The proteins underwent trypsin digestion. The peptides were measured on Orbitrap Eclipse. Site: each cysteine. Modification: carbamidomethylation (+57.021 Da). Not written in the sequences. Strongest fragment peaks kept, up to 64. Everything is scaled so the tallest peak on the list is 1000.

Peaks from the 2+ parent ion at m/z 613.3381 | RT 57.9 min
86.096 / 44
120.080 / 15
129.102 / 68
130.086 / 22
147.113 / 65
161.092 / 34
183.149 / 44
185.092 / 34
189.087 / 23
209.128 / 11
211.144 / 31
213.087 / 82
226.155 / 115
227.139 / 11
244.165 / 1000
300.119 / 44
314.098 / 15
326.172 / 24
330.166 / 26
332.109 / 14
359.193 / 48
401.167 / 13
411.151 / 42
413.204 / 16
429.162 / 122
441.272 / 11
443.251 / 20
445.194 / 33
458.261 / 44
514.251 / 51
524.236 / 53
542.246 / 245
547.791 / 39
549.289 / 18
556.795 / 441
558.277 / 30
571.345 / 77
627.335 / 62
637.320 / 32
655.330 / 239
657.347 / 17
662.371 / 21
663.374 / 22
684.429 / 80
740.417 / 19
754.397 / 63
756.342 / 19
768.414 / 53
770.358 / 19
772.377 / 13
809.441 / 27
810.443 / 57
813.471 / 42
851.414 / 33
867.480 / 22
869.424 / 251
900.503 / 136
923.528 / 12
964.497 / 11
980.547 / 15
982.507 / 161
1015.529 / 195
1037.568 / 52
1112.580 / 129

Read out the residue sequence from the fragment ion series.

The precursor appears at m/z 613.3381 with charge 2+; its neutral mass is 1224.662 Da.

Reading the y ions from the C-terminus, with water plus a proton (19.018) as the start:
y1 147.113: +128.095 = K
y2 244.165: +97.052 = P
y3 359.193: +115.028 = D
y4 458.261: +99.068 = V
y5 571.345: +113.084 = L/I
y6 684.429: +113.084 = L/I
y7 813.471: +129.042 = E
y8 900.503: +87.032 = S
y9 1015.529: +115.026 = D
y10 1112.580: +97.051 = P
Last y ion to MH+: 113.09 = L/I

b-ion ladder, read starting at the N-terminus, from a single proton (1.007):
b2 211.144: +210.137 = a gap that may be L/I + P (this step gives no order)
b3 326.172: +115.028 = D
b4 413.204: +87.032 = S
b5 542.246: +129.042 = E
b6 655.330: +113.084 = L/I
b7 768.414: +113.084 = L/I
b8 867.480: +99.066 = V
b9 982.507: +115.027 = D
Subtracting water and the last b ion from MH+: 225.15 = a gap that may be K + P (this step gives no order)

The spectrum is assigned to IPDSEIIVDPK, calculated mass 1224.660 Da. The masses do not tell L from I, so that choice is not read from the ladders.

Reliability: confident
Identified fragments: 86.096 = imm L/I, 129.102 = y1-H2O, 130.086 = y1-NH3, 147.113 = y1, 183.149 = a2, 185.092 = internal-PD-CO, 211.144 = b2, 213.087 = internal-PD, 226.155 = y2-H2O, 227.139 = y2-NH3, 244.165 = y2, 300.119 = internal-PDS, 314.098 = internal-DSE-H2O, 326.172 = b3, 330.166 = internal-SEI, 332.109 = internal-DSE, 359.193 = y3, 413.204 = b4, 429.162 = internal-PDSE, 441.272 = internal-IIVD, 443.251 = internal-SEII, 445.194 = internal-DSEI, 458.261 = y4, 514.251 = a5, 524.236 = b5-H2O, 542.246 = b5, 547.791 = y10-H2O^2+, 556.795 = y10^2+, 571.345 = y5, 627.335 = a6, 637.320 = b6-H2O, 655.330 = b6, 684.429 = y6, 740.417 = a7, 768.414 = b7, 813.471 = y7, 867.480 = b8, 900.503 = y8, 964.497 = b9-H2O, 982.507 = b9, 1015.529 = y9, 1112.580 = y10